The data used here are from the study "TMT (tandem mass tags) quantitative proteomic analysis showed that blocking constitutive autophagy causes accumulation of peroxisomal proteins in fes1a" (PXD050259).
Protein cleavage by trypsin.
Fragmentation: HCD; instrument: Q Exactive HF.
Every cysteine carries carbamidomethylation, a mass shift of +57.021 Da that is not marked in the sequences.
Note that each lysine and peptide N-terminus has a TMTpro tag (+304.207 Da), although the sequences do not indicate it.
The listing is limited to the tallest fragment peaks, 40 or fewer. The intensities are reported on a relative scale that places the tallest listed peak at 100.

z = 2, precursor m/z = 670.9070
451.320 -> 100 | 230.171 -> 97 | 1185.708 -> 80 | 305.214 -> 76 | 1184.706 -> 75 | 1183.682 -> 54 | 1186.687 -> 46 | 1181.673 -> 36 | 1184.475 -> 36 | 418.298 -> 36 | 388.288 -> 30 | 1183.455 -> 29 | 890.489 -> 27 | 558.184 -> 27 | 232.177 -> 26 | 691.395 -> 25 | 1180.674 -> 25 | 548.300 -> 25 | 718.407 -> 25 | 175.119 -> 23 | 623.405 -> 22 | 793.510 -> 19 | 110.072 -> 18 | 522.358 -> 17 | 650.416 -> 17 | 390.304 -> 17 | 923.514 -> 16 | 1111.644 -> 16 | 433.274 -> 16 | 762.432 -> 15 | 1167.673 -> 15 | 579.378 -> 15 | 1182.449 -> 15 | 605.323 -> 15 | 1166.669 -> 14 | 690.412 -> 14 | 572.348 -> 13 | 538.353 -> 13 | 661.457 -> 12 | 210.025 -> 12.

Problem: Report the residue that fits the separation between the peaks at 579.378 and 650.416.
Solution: Delta = 71.038; match: alanine (A) (residue mass 71.037).

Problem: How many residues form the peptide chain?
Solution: Peptide length = 7 residues.

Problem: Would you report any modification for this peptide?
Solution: No, there is none to report.

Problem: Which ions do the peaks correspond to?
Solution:
ion	m/z
y1 +K	451.320
y2 +Q	579.378
y3 +A	650.416
y6 +SGE	923.514
b1 +L	418.298
b4 +SGE	691.395
b5 +A	762.432
b6 +Q	890.489
a1	390.304
intact tag	305.214

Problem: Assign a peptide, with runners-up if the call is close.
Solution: LSGEAQK
Probability: 90%

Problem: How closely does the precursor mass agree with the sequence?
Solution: Computed m/z 670.9051, giving +2.8 ppm error.

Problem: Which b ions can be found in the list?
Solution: b1, b4, b5 and b6.

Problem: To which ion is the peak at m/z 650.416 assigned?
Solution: The ion y3 gives the peak at m/z 650.416; it corresponds to the last 3 residues (AQK), charge 1+.